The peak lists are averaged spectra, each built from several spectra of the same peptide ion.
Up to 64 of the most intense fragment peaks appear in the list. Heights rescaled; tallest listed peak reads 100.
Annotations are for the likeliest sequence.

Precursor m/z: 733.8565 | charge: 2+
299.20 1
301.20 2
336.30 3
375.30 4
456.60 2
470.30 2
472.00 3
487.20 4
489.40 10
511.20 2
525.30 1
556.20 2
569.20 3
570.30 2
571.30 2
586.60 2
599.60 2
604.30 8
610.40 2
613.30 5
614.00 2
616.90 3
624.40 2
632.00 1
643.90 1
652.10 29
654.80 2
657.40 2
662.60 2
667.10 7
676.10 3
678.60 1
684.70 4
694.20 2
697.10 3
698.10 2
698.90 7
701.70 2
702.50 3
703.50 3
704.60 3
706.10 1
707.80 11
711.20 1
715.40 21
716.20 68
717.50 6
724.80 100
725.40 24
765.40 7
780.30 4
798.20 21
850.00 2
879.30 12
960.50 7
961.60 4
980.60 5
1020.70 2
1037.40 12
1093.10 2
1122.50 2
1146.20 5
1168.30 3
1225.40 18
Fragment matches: 375.30 is y3 +AER, 489.40 is y4 +N, 652.10 is y5 +Y, 765.40 is y6 +I, 879.30 is y7 +N, 980.60 is y8 +T, 1037.40 is y9 +G, 1225.40 is y11 +GM, 613.30 is y11++, 487.20 is b5, 470.30 is b5-NH3, 571.30 is b6-NH3, 798.20 is b8-NH3, 960.50 is b9-H2O, 724.80 is parent-H2O++, 961.60 is b9-H2O M+1
Best match: QLGMGTNIYNAER
Chance of being right: 99%
Modified residues: none
Calculated mass: 1465.6984 Da
Intensity explained: 50%
Backbone bonds with an ion: 8 of 12
Protein: Plasma membrane ATPase 1 (pma1, P09627)
Taxon: Schizosaccharomyces pombe

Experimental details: The sample material stems from Schizosaccharomyces pombe. Precursors were fragmented using CID. Fragment m/z values are accurate only to about 0.5.